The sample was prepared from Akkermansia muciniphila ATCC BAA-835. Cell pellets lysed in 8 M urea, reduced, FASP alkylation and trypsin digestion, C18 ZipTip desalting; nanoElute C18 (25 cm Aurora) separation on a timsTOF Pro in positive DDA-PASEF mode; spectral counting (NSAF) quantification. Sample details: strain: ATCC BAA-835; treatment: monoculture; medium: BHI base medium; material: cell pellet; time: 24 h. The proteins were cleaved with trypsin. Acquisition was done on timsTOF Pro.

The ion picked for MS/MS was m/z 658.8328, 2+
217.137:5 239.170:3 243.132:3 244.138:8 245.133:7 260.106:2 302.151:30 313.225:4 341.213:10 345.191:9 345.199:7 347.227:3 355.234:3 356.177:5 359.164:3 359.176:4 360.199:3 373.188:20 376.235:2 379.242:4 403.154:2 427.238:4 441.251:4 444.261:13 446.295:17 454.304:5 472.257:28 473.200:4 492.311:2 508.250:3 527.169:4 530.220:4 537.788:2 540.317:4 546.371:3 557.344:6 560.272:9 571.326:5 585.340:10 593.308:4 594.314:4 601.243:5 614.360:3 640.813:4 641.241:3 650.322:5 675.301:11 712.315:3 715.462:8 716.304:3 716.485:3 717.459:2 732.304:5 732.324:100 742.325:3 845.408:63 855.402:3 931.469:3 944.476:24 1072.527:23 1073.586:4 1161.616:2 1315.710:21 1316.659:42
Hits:
#1 MLGAVLGDAEQGR 99%
Theoretical neutral mass: 1315.6554 Da; Precursor mass error: -3.3 ppm; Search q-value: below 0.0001; Protein's organism: Akkermansia muciniphila; Residues whose order the peaks leave open: A9-E10, Q11-R13
Annotated peaks:
217.137 5 a(2)
239.170 3 unassigned
243.132 3 unassigned
244.138 8 unassigned
245.133 7 b(2)
260.106 2 unassigned
302.151 30 b(3)
313.225 4 unassigned
341.213 10 unassigned
345.191 9 a(4)
345.199 7 unassigned
347.227 3 unassigned
355.234 3 unassigned
356.177 5 unassigned
359.164 3 unassigned
359.176 4 unassigned
360.199 3 y(3)
373.188 20 b(4)
376.235 2 unassigned
379.242 4 unassigned
403.154 2 unassigned
427.238 4 unassigned
441.251 4 unassigned
444.261 13 a(5)
446.295 17 unassigned
454.304 5 unassigned
472.257 28 b(5)
473.200 4 unassigned
492.311 2 unassigned
508.250 3 unassigned
527.169 4 unassigned
530.220 4 unassigned
537.788 2 unassigned
540.317 4 unassigned
546.371 3 unassigned
557.344 6 a(6)
560.272 9 y(5)
571.326 5 unassigned
585.340 10 b(6)
593.308 4 y(12)²⁺
594.314 4 unassigned
601.243 5 unassigned
614.360 3 unassigned
640.813 4 unassigned
641.241 3 unassigned
650.322 5 p-NH3²⁺
675.301 11 y(6)
712.315 3 unassigned
715.462 8 unassigned
716.304 3 unassigned
716.485 3 unassigned
717.459 2 unassigned
732.304 5 unassigned
732.324 100 y(7)
742.325 3 unassigned
845.408 63 y(8)
855.402 3 unassigned
931.469 3 unassigned
944.476 24 y(9)
1072.527 23 y(11)
1073.586 4 unassigned
1161.616 2 unassigned
1315.710 21 unassigned
1316.659 42 p